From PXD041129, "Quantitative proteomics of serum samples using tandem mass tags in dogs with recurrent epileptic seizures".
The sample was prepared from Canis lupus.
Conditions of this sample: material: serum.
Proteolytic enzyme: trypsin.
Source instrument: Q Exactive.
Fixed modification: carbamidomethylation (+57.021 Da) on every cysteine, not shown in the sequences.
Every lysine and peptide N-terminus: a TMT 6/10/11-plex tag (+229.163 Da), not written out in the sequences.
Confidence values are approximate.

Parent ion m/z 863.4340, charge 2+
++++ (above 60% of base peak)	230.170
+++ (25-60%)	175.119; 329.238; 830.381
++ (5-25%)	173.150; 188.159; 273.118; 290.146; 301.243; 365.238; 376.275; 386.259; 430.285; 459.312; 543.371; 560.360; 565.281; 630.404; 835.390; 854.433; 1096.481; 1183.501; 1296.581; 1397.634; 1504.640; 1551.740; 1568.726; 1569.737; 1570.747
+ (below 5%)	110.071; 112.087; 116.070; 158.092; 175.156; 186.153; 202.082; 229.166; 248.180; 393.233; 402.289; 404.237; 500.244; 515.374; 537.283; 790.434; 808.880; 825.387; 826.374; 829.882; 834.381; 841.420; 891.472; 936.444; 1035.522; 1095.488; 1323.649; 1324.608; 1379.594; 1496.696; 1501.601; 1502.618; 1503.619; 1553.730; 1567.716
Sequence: VTISCTGSSSNIDR
Chance of being right: 99%
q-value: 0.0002 | Residues the ladder does not order: G7-S8, S9-N11
Peak annotations:
175.119: y1
290.146: y2
835.390: y8
936.444: y9
1096.481: y10
1183.501: y11
1296.581: y12
1397.634: y13
329.238: b1
430.285: b2
543.371: b3
630.404: b4
790.434: b5
891.472: b6
1035.522: b8
1323.649: b11
1551.740: b13
158.092: y1-NH3
273.118: y2-NH3
500.244: y4-NH3
301.243: a1
402.289: a2
515.374: a3
854.433: p-H2O 2+
202.082: SN internal
112.087: Imm-R-NH3
230.170: tag ion